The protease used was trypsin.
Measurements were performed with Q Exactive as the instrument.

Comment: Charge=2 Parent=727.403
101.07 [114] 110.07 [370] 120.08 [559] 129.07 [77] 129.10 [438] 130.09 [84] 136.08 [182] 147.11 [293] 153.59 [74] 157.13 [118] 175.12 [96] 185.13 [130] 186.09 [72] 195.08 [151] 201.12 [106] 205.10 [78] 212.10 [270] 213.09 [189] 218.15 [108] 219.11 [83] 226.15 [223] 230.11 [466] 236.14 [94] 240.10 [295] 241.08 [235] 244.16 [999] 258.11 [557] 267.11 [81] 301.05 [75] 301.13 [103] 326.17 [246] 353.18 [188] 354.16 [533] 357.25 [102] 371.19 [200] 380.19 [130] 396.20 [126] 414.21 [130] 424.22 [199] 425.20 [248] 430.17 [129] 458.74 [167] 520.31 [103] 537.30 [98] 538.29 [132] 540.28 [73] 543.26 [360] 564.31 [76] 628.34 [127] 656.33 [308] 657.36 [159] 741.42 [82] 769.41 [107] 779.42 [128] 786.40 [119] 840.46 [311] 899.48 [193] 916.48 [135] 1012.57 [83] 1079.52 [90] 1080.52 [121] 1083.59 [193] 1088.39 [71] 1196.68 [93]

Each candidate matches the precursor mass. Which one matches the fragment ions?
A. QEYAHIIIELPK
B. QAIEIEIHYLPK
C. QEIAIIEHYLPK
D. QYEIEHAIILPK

Choice C (QEIAIIEHYLPK). b and y ions matched to peaks: 5 for A, 5 for B, 9 for C and 3 for D.

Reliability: high, 99%
What each peak is: a(1) (101.07), imm H (110.07), y(1)-H2O (129.10), y(1)-NH3 (130.09), imm Y (136.08), y(1) (147.11), int(IA-CO) (157.13), int(IA) (185.13), y(2)-H2O (226.15), a(2) (230.11), b(2)-H2O (240.10), b(2)-NH3 (241.08), y(2) (244.16), b(2) (258.11), int(EH) (267.11), int(HY) (301.13), b(3)-H2O (353.18), b(3)-NH3 (354.16), y(3) (357.25), b(3) (371.19), int(IEH) (380.19), int(HYL) (414.21), b(4)-H2O (424.22), b(4)-NH3 (425.20), int(EHY) (430.17), b(8)-H2O++ (458.74), y(4) (520.31), b(5)-H2O (537.30), b(5)-NH3 (538.29), b(9)-H2O++ (540.28), int(IEHY) (543.26), b(7)-H2O (779.42), y(6) (786.40), y(7) (899.48), b(8)-H2O (916.48), y(8) (1012.57), b(9)-NH3 (1080.52), y(10) (1196.68)